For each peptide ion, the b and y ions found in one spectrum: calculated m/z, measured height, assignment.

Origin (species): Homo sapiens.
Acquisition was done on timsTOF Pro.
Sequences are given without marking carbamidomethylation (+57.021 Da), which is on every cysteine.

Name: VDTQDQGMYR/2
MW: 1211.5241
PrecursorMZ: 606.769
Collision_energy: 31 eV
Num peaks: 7
469.223 409 y3
526.244 552 y4
654.303 292 y5
769.330 613 y6
897.388 999 y7
998.436 475 y8
1113.463 248 y9

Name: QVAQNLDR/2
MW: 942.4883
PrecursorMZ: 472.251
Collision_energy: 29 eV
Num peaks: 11
290.146 125 y2
299.171 180 b3
403.230 160 y3
427.230 88 b4
517.273 411 y4
541.273 79 b5
645.331 311 y5
654.357 126 b6
716.369 999 y6
769.384 32 b7
815.437 42 y7

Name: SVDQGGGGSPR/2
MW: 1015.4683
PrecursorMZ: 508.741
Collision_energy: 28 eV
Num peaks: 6
416.225 777 y4
473.247 703 y5
530.268 389 y6
587.290 805 y7
715.348 999 y8
830.375 546 y9

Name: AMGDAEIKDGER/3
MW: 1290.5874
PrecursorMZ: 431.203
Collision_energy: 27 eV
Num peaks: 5
476.210 538 y4
545.262 999 y10^2
604.305 386 y5
717.389 461 y6
846.432 70 y7

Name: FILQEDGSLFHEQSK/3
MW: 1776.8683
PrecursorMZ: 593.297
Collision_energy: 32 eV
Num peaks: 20
246.127 515 y4^2
314.656 458 y5^2
374.244 479 b3
388.190 671 y6^2
491.246 999 y4
502.302 245 b4
516.759 411 y9^2
574.273 515 y10^2
628.305 603 y5
631.345 401 b5
638.794 427 y11^2
702.823 656 y12^2
759.365 609 y13^2
775.373 401 y6
803.393 463 b7
888.457 536 y7
890.425 395 b8
975.489 333 y8
1147.538 432 y10
1276.580 416 y11

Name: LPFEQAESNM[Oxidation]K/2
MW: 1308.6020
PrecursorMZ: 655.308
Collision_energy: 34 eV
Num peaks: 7
294.148 360 y2
495.223 420 y4
624.266 999 y5
815.393 317 b7
823.361 530 y7
952.404 542 y8
1099.472 457 y9

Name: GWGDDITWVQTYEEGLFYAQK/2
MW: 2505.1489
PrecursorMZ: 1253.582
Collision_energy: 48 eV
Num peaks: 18
275.171 531 y2
346.208 959 y3
416.156 537 b4
509.272 578 y4
531.183 803 b5
644.267 375 b6
656.340 843 y5
745.315 519 b7
826.446 485 y7
931.394 312 b8
955.488 999 y8
1030.463 606 b9
1084.531 497 y9
1158.521 289 b10
1247.594 502 y10
1259.569 335 b11
1422.632 387 b12
1476.701 416 y12

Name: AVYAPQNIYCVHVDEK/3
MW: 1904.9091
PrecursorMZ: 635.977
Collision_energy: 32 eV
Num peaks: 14
334.176 197 b3
391.182 469 y3
405.213 840 b4
490.251 651 y4
627.310 575 y5
702.832 878 y11^2
726.378 394 y6
751.359 900 y12^2
758.374 999 b13^2
786.877 885 y13^2
868.409 235 y14^2
886.409 719 y7
1049.472 923 y8
1276.599 613 y10